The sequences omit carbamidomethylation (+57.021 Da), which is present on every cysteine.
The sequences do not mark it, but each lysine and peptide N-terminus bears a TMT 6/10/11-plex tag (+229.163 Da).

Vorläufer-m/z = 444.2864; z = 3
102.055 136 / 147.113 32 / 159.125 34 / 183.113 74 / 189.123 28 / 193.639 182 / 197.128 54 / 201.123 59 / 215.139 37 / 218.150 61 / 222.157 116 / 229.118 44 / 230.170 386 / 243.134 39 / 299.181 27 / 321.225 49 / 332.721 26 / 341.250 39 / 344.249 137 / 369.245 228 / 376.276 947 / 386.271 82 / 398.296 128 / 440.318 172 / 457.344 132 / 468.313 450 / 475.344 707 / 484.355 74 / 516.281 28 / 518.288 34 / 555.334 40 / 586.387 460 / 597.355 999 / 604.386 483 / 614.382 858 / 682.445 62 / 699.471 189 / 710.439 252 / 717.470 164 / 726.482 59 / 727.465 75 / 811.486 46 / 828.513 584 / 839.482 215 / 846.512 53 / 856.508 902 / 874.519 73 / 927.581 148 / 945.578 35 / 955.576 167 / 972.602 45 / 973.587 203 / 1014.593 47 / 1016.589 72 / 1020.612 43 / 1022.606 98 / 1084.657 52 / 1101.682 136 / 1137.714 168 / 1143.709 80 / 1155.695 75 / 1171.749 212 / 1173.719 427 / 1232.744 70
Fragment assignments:
- imm(E), 102.055
- b1^2, 193.639
- int(VE-28), 201.123
- int(EI-28), 215.139
- int(VE), 229.118
- intact tag, 230.170
- int(EI), 243.134
- b3-17^2, 299.181
- y1, 376.276
- b1, 386.271
- a2, 457.344
- b2-17, 468.313
- y2, 475.344
- a3, 586.387
- b3-17, 597.355
- y3, 604.386
- b3, 614.382
- a4, 699.471
- b4-17, 710.439
- y4, 717.470
- b4, 727.465
- a5, 828.513
- b5-17, 839.482
- y5, 846.512
- b5, 856.508
- a6, 927.581
- y6, 945.578
- b6, 955.576
ID: RVEIEVK
Est. probability: 0.99
Modified residues: only the fixed ones
Elemental formula: C54[13C]8H109N13[15N]2O16
Theoretical neutral mass: 1329.8386 Da
Mass error: -0.9 ppm
Share of listed intensity explained: 73%
Bonds covered: 6 of 6

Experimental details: Proteolysis was carried out with trypsin. The mass spectrometer used for acquisition was Orbitrap Fusion Lumos.